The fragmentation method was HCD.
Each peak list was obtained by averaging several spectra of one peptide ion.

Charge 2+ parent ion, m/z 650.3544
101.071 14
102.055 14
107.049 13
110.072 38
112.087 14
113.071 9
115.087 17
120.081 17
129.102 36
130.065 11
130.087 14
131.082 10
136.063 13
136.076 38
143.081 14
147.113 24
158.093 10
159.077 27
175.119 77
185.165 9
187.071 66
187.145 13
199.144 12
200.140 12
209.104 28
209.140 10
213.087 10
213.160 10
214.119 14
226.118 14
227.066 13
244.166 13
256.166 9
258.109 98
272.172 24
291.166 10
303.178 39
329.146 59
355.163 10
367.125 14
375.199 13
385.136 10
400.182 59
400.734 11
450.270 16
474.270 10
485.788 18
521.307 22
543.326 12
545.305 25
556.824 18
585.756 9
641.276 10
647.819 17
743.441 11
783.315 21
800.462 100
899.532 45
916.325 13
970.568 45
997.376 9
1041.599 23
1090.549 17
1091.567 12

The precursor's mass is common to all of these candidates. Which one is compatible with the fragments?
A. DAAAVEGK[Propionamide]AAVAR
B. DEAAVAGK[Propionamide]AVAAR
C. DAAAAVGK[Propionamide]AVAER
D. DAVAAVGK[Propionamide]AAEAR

C

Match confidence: 99%
What each peak is: y1 at 175.119; y3 at 375.199; y4 at 474.270; y5 at 545.305; b2 at 187.071; b3 at 258.109; b4 at 329.146; b5 at 400.182; y1-NH3 at 158.093; a2 at 159.077; internal AAA at 214.119; immonium E at 102.055; immonium R-NH3 at 112.087